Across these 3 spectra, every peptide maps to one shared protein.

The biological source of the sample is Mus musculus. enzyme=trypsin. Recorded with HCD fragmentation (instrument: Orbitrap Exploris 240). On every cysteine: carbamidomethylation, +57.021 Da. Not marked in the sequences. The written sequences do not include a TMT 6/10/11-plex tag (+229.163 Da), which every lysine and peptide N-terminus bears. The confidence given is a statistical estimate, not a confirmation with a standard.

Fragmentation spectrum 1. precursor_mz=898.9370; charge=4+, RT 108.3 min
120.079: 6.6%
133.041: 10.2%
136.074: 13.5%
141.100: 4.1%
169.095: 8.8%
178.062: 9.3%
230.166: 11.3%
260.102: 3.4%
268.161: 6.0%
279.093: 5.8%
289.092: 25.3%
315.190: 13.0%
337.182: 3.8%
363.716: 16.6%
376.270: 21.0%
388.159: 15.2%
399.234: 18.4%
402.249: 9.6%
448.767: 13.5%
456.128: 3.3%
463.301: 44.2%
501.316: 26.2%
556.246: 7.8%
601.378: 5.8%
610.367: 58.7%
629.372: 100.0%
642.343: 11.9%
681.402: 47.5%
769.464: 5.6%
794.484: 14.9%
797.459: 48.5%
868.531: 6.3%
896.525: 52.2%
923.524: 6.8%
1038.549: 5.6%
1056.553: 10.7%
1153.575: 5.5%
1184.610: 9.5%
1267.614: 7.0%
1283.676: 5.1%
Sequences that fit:
  TAVQPAVCQVIGMYDYTAQNDDELAFSK (prob. 99%)
Peak identities:
629.372	b4
610.367	y3
896.525	b7
797.459	b6
681.402	y4
463.301	y2
501.316	b3
289.092	int. CQ
376.270	y1
388.159	int. VCQ
794.484	y5
136.074	immonium Y
230.166	intact tag
1056.553	b8
133.041	immonium C(cam)
402.249	b2
1184.610	b9
169.095	int. PA
556.246	int. PAVCQ
1267.614	y9
923.524	y6
120.079	immonium F
868.531	a7
268.161	int. PAV
601.378	a4
279.093	int. YD
1038.549	y7
769.464	a6
1153.575	y8
1283.676	b10
141.100	int. PA-CO
260.102	int. VC

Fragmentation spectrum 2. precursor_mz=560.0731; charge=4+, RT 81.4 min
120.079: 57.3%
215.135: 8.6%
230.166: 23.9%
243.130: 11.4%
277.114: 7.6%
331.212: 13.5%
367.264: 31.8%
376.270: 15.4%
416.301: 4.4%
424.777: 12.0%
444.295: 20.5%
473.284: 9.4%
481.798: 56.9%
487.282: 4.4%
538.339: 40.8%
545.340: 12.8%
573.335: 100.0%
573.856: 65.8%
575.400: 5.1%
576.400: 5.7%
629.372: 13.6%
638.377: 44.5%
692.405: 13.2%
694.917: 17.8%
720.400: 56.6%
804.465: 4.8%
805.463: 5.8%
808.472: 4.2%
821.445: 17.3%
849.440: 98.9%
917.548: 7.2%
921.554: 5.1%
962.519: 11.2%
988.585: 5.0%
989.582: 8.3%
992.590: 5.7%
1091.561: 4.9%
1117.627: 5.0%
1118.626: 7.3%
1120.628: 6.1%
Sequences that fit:
  TLEFELEALNDKK (prob. 99%)
Peak identities:
573.335	b3
849.440	b5
573.856	y6(2+)
120.079	immonium F
481.798	y4(2+)
720.400	b4
638.377	y7(2+)
538.339	y5(2+)
367.264	y2(2+)
230.166	intact tag
444.295	b2
694.917	y8(2+)
821.445	a5
376.270	y1
629.372	y7-H2O(2+)
331.212	b1
692.405	a4
545.340	a3
424.777	y3(2+)
243.130	int. LE
962.519	b6
473.284	y4-NH3(2+)
215.135	int. LE-CO
277.114	int. EF
1091.561	b7
416.301	a2

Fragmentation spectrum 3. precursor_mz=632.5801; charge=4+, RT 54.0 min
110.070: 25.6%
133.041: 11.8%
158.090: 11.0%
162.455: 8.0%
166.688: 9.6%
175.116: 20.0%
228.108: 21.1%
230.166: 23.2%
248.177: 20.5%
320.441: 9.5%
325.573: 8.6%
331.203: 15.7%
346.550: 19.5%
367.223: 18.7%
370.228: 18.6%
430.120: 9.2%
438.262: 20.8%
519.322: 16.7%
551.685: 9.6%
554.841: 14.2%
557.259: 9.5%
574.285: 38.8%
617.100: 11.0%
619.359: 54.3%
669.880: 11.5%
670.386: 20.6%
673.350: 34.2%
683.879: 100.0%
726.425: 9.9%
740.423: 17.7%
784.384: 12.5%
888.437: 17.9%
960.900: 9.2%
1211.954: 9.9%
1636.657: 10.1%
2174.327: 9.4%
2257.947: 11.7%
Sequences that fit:
  HALEKAEELCSQVNEGVR (prob. 99%)
Peak identities:
683.879	b8(2+)
619.359	b7(2+)
574.285	y5
673.350	y6
110.070	immonium H
230.166	intact tag
438.262	b2
175.116	y1
346.550	b5(3+)
367.223	b1
370.228	b6(3+)
888.437	y8
740.423	b9(2+)
519.322	b5(2+)
331.203	y3
554.841	b6(2+)
784.384	y7-NH3
133.041	immonium C(cam)
158.090	y1-NH3
557.259	y5-NH3

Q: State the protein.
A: Intersectin-1 (Itsn1, Q9Z0R4).